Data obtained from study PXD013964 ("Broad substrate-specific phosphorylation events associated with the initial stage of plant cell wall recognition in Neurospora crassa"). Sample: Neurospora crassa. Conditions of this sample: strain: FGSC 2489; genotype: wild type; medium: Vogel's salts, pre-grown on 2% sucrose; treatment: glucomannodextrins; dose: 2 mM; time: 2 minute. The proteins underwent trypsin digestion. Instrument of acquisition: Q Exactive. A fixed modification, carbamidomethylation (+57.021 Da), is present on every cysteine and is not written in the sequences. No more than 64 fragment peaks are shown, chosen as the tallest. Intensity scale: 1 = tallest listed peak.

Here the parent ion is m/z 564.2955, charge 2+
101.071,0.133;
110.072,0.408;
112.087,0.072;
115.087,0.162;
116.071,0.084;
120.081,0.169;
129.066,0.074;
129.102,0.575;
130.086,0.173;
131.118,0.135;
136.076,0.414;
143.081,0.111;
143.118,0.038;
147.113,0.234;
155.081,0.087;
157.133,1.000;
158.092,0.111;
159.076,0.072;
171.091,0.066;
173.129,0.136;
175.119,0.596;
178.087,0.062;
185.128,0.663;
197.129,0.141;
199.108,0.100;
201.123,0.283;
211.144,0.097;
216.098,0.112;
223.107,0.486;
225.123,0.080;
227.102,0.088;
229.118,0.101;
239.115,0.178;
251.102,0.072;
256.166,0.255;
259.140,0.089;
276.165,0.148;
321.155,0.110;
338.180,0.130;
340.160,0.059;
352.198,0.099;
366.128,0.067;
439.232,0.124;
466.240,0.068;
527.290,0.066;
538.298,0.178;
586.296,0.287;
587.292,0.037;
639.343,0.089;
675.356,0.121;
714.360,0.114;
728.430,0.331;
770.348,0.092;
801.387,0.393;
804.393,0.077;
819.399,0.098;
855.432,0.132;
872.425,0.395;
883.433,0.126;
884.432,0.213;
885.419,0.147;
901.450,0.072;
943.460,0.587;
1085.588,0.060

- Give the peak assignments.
  175.119 (y1 +R); 276.165 (y2 +T); 439.232 (y3 +Y); 586.296 (y4 +F); 714.360 (y5 +Q); 801.387 (y6 +S); 872.425 (y7 +A); 943.460 (y8 +A); 185.128 (b2 +AL); 256.166 (b3 +A); 158.092 (y1-NH3); 259.140 (y2-NH3); 157.133 (a2); 115.087 (internal-AA-CO); 143.081 (internal-AA); 159.076 (internal-AS); 216.098 (internal-SQ); 101.071 (immonium Q); 112.087 (immonium R-NH3); 120.081 (immonium F); 136.076 (immonium Y)

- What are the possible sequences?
  ALAASQFYTR - 99%

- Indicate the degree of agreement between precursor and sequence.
  Theoretical m/z = 564.2958, thus error = -0.6 ppm.